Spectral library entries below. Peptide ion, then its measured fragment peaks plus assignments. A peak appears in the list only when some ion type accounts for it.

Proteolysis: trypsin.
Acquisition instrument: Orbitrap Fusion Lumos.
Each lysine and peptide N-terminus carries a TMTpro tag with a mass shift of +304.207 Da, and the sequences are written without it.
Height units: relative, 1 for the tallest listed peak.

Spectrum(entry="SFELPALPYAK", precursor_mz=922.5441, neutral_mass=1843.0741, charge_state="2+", ions=[(282.181, 0.029, "int(LPA)"), (305.214, 0.100, "tag ion"), (392.246, 0.131, "b1"), (451.320, 0.262, "y1"), (511.319, 0.045, "a2"), (522.357, 0.208, "y2"), (539.315, 0.106, "b2"), (640.361, 0.092, "a3"), (668.357, 0.708, "b3"), (685.421, 0.041, "y3"), (753.446, 0.137, "a4"), (781.440, 0.760, "b4"), (782.472, 1.000, "y4"), (878.489, 0.059, "b5"), (895.556, 0.163, "y5"), (949.529, 0.387, "b6"), (966.598, 0.045, "y6"), (1034.623, 0.073, "a7"), (1062.614, 0.381, "b7"), (1063.644, 0.505, "y7"), (1176.729, 0.064, "y8"), (1322.730, 0.021, "b9"), (1393.760, 0.021, "b10")])
Match confidence: secure

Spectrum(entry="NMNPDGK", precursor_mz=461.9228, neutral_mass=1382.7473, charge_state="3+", ions=[(213.087, 0.156, "int(PD)"), (305.214, 0.329, "tag ion"), (351.708, 0.317, "y4-H2O++"), (360.715, 0.219, "y4++"), (391.263, 0.085, "a1"), (419.258, 1.000, "b1"), (451.319, 0.408, "y1"), (508.341, 0.766, "y2"), (522.303, 0.178, "a2"), (550.298, 0.535, "b2"), (605.357, 0.127, "y3-H2O"), (623.368, 0.484, "y3"), (664.341, 0.355, "b3"), (702.410, 0.287, "y4-H2O"), (720.421, 0.446, "y4")])
Match confidence: secure

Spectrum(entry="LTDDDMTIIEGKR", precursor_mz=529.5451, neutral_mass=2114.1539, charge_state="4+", ions=[(231.061, 0.071, "int(DD)"), (305.214, 0.158, "tag ion"), (332.108, 0.043, "int(TDD)"), (332.724, 0.125, "y3++"), (390.303, 0.129, "a1"), (397.245, 0.126, "y4++"), (418.298, 0.535, "b1"), (453.787, 0.505, "y5++"), (501.335, 0.111, "b2-H2O"), (510.329, 0.553, "y6++"), (519.345, 0.218, "b2"), (560.853, 1.000, "y7++"), (617.368, 0.076, "y8-H2O++"), (626.373, 0.271, "y8++"), (634.372, 0.235, "b3"), (647.415, 0.044, "y3-NH3"), (674.882, 0.054, "y9-H2O++"), (683.887, 0.145, "y9++"), (741.400, 0.065, "y10++"), (749.391, 0.156, "b4"), (776.456, 0.039, "y4-NH3"), (846.414, 0.086, "b5-H2O"), (864.425, 0.646, "b5"), (906.565, 0.039, "y5"), (995.466, 0.047, "b6")])
Match confidence: secure